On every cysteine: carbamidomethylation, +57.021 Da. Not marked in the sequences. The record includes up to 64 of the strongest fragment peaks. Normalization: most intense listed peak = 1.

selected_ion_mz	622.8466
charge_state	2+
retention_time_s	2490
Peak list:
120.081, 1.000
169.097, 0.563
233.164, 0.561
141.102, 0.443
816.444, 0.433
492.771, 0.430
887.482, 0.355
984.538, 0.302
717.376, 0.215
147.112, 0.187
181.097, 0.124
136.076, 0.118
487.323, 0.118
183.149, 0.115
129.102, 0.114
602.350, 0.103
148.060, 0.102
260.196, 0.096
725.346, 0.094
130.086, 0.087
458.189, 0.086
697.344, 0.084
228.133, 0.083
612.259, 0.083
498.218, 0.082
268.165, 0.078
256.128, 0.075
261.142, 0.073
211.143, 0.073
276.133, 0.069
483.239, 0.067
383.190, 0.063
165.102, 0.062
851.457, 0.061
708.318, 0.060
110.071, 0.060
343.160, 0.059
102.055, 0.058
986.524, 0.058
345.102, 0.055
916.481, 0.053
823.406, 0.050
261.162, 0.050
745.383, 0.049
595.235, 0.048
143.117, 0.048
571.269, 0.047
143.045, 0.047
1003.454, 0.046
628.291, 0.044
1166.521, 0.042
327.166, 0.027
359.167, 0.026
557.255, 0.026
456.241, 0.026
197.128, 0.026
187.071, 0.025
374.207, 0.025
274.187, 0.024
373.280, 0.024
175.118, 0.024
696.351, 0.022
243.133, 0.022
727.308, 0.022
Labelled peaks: 120.08 (F immonium); 129.10 (y1-H2O); 130.09 (y1-NH3); 141.10 (int(PA-CO)); 147.11 (y1); 169.10 (int(PA)); 228.13 (int(NL)); 233.16 (a2); 260.20 (y2); 261.16 (b2); 268.17 (int(PAV)); 343.16 (int(DNL)); 345.10 (int(DDN)); 373.28 (y3); 383.19 (int(PAVD)); 456.24 (int(DNLL)); 458.19 (int(DDNL)); 487.32 (y4); 492.77 (y9^2); 498.22 (int(PAVDD)); 602.35 (y5); 612.26 (int(PAVDDN)); 717.38 (y6); 816.44 (y7); 887.48 (y8); 984.54 (y9)
Sequences that fit:
  LFPAVDDNLLK (99%)
Modified residues: none | Formula: C58H93N13O17 | Monoisotopic mass: 1243.6812 Da | Error: -2.1 ppm | Explained intensity: 73% | Protein: DNA topoisomerase 2-beta (TOP2B, Q02880) | Position in protein: 838-848 | Stretches of unproven order: L1-F2

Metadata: Origin (species): Homo sapiens. Sample conditions: run type: fraction series; strain: HCCLM3; material: cells; health: hepatocellular carcinoma; method: Q Exactive, data-dependent LC-MS/MS. Fragmentation type: HCD.